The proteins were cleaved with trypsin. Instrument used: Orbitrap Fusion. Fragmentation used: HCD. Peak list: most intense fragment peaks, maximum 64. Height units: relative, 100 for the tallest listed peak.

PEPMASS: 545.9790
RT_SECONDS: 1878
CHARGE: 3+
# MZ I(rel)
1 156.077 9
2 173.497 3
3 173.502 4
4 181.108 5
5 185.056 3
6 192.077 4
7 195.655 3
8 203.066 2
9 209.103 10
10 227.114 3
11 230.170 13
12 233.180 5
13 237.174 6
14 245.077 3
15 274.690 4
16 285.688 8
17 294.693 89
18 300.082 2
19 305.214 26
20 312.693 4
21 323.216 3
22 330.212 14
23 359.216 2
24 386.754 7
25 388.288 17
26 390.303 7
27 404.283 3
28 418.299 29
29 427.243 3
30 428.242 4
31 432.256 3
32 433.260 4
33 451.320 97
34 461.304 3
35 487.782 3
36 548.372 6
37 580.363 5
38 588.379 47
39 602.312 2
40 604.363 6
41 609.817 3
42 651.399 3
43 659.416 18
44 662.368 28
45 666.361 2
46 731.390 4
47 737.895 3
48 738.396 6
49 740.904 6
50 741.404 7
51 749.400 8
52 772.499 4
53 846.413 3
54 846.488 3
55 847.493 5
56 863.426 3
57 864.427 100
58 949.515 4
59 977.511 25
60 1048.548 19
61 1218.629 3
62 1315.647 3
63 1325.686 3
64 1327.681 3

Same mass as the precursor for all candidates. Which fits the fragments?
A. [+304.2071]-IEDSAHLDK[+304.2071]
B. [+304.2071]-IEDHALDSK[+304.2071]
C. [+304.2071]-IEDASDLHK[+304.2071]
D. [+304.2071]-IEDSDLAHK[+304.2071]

It's D: [+304.2071]-IEDSDLAHK[+304.2071].

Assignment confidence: confident, 99%
What each peak is: 181.11 int(AH-CO), 185.06 int(DS-H2O), 203.07 int(DS), 209.10 int(AH), 245.08 int(ED), 294.69 y2++, 305.21 whole tag, 330.21 y3++, 386.75 y4++, 390.30 a1, 418.30 b1, 451.32 y1, 487.78 y6++, 588.38 y2, 609.82 y8++, 659.42 y3, 662.37 b3, 731.39 b4-H2O, 749.40 b4, 772.50 y4, 846.41 b5-H2O, 864.43 b5, 949.52 a6, 977.51 b6, 1048.55 b7, 1218.63 y8